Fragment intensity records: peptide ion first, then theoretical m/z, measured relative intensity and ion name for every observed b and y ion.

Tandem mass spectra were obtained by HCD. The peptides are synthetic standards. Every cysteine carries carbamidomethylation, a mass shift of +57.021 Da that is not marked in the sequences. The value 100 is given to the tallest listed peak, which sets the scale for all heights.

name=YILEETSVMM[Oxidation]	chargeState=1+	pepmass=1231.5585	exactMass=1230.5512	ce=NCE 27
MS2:
166.0532;20% y1
277.1547;31% b2
297.0937;100% y2
390.2387;20% b3
396.1621;18% y3
483.1942;24% y4
519.2813;37% b4
584.2418;25% y5
648.3239;39% b5
713.2844;16% y6
749.3716;39% b6
836.4036;30% b7
955.4111;19% y8
1066.5126;11% b9
//

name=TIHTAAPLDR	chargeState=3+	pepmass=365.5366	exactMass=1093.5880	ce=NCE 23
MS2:
175.1190;9% y1
215.1390;2% b2
250.6450;100% y4²⁺
262.6450;7% b5²⁺
286.1635;4% y5²⁺
290.1459;16% y2
298.1635;4% b6²⁺
346.6899;6% b7²⁺
352.1979;5% b3
403.2299;36% y3
403.2320;36% b8²⁺
440.7354;4% y8²⁺
453.2456;4% b4
497.2774;2% y9²⁺
500.2827;78% y4
524.2827;18% b5
571.3198;4% y5
595.3198;29% b6
642.3569;1% y6
743.4046;2% y7
//

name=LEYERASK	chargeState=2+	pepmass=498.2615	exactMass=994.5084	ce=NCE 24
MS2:
147.1128;43% y1
234.1448;9% y2
243.1339;47% b2
377.1981;24% y6²⁺
441.7194;20% y7²⁺
461.2831;7% y4
590.3256;18% y5
691.3409;4% b5
753.3890;100% y6
762.3781;4% b6
849.4101;12% b7
882.4316;24% y7
//

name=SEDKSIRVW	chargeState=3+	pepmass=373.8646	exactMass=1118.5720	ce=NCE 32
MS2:
205.0972;18% y1
217.0819;11% b2
304.1656;5% y2
332.1089;1% b3
394.7425;5% y6²⁺
408.7141;8% b7²⁺
452.2560;4% y7²⁺
460.2038;2% b4
460.2667;35% y3
547.2358;1% b5
573.3508;30% y4
660.3828;100% y5
788.4777;10% y6
903.5047;2% y7
//

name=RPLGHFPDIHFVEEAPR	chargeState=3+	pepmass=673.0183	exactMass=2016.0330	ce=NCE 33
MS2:
172.1080;2% y3²⁺
175.1190;28% y1
254.1611;3% b2
272.1717;12% y2
281.1664;13% b5²⁺
301.1506;3% y5²⁺
343.2088;23% y3
354.7007;11% b6²⁺
424.2667;2% b4
460.7405;45% b8²⁺
472.2514;18% y4
492.7485;55% y8²⁺
517.2825;11% b9²⁺
549.2905;31% y9²⁺
561.3256;27% b5
585.8120;45% b10²⁺
601.2940;34% y5
606.8040;3% y10²⁺
655.3304;19% y11²⁺
659.3462;18% b11²⁺
700.3624;67% y6
708.3940;25% b6
708.8804;7% b12²⁺
728.8646;2% y12²⁺
837.9230;3% b14²⁺
847.4308;100% y7
873.4415;3% b15²⁺
920.4737;88% b8
930.9732;2% y16²⁺
984.4897;20% y8
1033.5577;26% b9
1097.5739;2% y9
1212.6007;3% y10
1309.6536;5% y11
//